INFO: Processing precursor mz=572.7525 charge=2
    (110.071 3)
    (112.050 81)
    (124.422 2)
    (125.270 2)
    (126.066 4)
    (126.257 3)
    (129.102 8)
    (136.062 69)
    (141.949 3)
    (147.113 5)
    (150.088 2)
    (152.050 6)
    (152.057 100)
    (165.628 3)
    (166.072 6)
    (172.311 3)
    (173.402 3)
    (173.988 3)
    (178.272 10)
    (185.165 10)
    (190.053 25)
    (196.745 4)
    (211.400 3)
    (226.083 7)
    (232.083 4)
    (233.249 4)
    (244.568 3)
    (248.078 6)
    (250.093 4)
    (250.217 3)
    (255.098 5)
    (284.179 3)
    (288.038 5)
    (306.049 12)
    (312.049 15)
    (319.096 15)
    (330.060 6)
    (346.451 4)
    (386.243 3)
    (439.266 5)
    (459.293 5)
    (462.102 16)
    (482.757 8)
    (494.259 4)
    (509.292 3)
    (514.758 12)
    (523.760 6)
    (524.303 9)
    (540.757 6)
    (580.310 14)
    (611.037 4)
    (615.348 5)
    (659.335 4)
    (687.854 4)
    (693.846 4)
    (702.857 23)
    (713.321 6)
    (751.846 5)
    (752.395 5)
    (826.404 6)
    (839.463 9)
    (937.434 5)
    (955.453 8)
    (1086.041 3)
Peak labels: none
Interpretation: unassigned
Observed mass: 1143.490 Da

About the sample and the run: Species listed for the study: Saccharomyces cerevisiae and Homo sapiens. Experimental condition: extract: phosphopeptides (Fe(III)-IMAC enrichment). Instrument: Orbitrap Fusion Lumos.